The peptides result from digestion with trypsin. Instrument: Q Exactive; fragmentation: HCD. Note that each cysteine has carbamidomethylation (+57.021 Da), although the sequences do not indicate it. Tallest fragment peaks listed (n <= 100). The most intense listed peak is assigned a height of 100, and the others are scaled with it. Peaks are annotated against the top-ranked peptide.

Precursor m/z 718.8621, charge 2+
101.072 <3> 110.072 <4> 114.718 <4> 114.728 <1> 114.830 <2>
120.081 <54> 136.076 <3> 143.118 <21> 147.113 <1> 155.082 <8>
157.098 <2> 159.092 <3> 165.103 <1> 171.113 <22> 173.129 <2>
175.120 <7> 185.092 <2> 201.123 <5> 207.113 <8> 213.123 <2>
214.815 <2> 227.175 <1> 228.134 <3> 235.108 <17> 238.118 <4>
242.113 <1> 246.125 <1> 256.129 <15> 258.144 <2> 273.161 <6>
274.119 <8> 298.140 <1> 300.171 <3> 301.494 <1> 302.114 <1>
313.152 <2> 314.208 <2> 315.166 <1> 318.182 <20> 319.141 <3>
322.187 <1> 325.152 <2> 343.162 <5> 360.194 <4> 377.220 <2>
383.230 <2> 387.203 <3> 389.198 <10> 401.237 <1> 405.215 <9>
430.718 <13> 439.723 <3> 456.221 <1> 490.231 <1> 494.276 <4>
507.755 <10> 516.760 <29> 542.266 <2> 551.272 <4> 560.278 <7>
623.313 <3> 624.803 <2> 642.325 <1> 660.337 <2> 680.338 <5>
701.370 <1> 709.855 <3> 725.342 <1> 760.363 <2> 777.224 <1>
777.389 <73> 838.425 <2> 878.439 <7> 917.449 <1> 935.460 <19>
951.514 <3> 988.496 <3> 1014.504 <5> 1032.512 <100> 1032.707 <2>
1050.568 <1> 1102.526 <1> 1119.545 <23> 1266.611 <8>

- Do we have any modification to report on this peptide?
  No modifications to list.

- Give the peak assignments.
  175.120 y1, 322.187 y2, 494.276 y4, 623.313 y5, 680.338 y6, 777.389 y7, 389.198 y7^2+, 878.439 y8, 439.723 y8^2+, 935.460 y9, 1032.512 y10, 516.760 y10^2+, 1119.545 y11, 560.278 y11^2+, 1266.611 y12, 171.113 b2, 318.182 b3, 405.215 b4, 660.337 b7, 760.363 y7-NH3, 430.718 y8-H2O^2+, 917.449 y9-H2O, 1014.504 y10-H2O, 507.755 y10-H2O^2+, 1102.526 y11-NH3, 551.272 y11-H2O^2+, 624.803 y12-H2O^2+, 300.171 b3-H2O, 387.203 b4-H2O, 642.325 b7-H2O, 143.118 a2, 377.220 a4, 709.855 prec-H2O^2+, 155.082 int. PG, 157.098 int. SP-CO, 185.092 int. SP, 207.113 int. FS-CO, 235.108 int. FS, 238.118 int. PGT-H2O, 242.113 int. SPG, 256.129 int. PGT, 313.152 int. GTPG, 343.162 int. SPGT, 120.081 immonium F

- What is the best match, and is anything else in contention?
  * GIFSPGTPGETAFR (prob. 0.99)

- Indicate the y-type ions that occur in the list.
  y1, y2, y4, y5, y6, y7, y8, y9, y10, y11 and y12.

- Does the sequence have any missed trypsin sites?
  None present.

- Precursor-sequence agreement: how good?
  The error is 0.0 ppm relative to the theoretical m/z of 718.8621.